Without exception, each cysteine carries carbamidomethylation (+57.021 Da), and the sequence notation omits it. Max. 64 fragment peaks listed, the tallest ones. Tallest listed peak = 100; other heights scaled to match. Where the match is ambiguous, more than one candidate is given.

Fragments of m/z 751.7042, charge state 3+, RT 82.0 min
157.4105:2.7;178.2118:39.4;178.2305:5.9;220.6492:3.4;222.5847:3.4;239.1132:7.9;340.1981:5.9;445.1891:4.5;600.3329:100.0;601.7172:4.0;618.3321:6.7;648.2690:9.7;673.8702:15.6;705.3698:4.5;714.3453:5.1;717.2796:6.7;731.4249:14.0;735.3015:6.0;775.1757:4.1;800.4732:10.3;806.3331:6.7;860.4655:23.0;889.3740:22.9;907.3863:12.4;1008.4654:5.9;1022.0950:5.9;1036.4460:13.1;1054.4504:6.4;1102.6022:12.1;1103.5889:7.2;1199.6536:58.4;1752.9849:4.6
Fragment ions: 618.33 (y5); 731.42 (y6); 860.47 (y7); 1102.60 (y8); 1199.65 (y9); 600.33 (y9 2+); 673.87 (y10 2+); 239.11 (b2); 648.27 (b5); 735.30 (b6); 806.33 (b7); 907.39 (b8); 1054.45 (b9); 717.28 (b6-H2O); 889.37 (b8-H2O); 445.19 (b8-H2O 2+); 1036.45 (b9-H2O); 340.20 (int(PK(gg)))
Ranked matches:
1) HTMMFSATFPK(gg)EIQMLAR [99%]
Formula: C99H157N27O27S3 | Matched intensity: 76% | Bond coverage: 10 of 17 | Precursor neutral mass: 2252.091 Da | Residues whose order the peaks leave open: H1-T2, M3-F5, Q14-R18

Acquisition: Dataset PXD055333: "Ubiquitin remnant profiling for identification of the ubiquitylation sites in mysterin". The biological source of the sample is Homo sapiens. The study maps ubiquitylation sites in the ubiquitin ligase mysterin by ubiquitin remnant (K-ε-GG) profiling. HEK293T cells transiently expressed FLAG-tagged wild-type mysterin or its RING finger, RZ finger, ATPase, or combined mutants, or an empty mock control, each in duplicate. Recorded for this sample: strain: HEK293T; material: cells; genotype: mysterin RZ finger mutant (H4509A) overexpression; extract: K-ε-GG ubiquitin remnant peptide enrichment. Proteins were proteolysed with trypsin. Instrument used: Orbitrap Fusion Lumos. Fragmentation used: HCD.